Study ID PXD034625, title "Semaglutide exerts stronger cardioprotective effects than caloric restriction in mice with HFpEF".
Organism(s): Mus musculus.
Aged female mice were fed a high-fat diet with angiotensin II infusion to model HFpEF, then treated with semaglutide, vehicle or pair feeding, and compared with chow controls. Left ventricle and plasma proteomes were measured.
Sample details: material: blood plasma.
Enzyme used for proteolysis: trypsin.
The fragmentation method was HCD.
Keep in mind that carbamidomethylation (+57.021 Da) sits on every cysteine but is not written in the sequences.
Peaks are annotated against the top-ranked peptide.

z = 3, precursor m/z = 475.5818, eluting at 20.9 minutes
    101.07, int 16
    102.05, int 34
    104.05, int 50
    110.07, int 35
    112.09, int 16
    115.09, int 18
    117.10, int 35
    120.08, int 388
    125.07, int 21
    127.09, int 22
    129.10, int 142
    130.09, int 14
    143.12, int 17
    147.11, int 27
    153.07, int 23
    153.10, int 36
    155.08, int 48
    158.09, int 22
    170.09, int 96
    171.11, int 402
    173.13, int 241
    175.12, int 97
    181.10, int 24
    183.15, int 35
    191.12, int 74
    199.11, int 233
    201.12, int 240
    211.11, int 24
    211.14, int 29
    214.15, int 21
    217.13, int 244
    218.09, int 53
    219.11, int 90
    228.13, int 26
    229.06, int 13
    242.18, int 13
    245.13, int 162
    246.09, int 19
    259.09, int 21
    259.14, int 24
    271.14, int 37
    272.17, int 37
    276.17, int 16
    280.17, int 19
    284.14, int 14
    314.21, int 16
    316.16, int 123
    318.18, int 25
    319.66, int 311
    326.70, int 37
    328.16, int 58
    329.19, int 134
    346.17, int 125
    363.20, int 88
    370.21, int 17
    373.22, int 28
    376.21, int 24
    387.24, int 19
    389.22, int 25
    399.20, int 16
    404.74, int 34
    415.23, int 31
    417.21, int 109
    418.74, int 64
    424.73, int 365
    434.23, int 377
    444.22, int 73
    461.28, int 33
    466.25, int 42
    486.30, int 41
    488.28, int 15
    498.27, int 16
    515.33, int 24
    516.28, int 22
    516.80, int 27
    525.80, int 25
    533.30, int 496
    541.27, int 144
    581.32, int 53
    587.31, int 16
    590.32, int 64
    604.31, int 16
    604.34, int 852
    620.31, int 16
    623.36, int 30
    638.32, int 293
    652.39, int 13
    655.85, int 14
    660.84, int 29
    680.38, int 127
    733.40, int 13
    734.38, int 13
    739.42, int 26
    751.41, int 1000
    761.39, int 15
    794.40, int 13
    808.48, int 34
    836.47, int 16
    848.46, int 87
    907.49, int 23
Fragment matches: 102.05 is immonium E | 104.05 is immonium M | 110.07 is immonium H | 112.09 is immonium R-NH3 | 158.09 is y1-NH3 | 175.12 is y1 | 218.09 is a2 | 229.06 is b2-NH3 | 246.09 is b2 | 272.17 is y2 | 373.22 is y3 | 404.74 is y7^2 | 461.28 is y8^2 | 486.30 is y4 | 516.80 is y9-H2O^2 | 525.80 is y9^2 | 581.32 is y10-H2O^2 | 590.32 is y10^2 | 623.36 is y5 | 655.85 is y11^2 | 680.38 is y6 | 808.48 is y7
Sequence: NMEELKGHLTPR (prob. 0.90)
PTMs: none | Elemental formula: C60H101N19O19S | Calculated mass: 1423.7242 Da | Error: -0.4 ppm | Intensity explained: 10% | Backbone bonds with an ion: 11 of 11 | Source protein: Apolipoprotein A-IV (Apoa4, P06728) | Observed mass: 1423.724 Da
Probably mixed in: TVLPPDGPR [z=2] - 201.12 is b2 | 314.21 is b3 | 329.19 is y3 | 444.22 is y4 | 541.27 is y5 | 638.32 is y6 | 751.41 is y7